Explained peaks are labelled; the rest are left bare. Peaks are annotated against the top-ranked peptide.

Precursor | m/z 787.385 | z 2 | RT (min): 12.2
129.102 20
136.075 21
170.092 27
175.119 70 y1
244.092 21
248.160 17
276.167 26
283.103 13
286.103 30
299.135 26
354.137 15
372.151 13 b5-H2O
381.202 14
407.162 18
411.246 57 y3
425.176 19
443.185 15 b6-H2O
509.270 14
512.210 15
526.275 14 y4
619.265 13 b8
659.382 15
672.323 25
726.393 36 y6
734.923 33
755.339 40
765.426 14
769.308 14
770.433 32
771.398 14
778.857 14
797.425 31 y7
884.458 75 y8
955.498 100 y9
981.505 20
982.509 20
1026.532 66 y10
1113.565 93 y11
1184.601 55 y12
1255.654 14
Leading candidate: GSSSAASAASASIDHVR [confident]
Modifications: none
Molecular formula: C62H104N22O26
Monoisotopic mass: 1572.7492 Da
Precursor neutral mass: 1572.755 Da

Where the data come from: Digestion enzyme: trypsin. How were the spectra acquired? On Q Exactive HF, using HCD.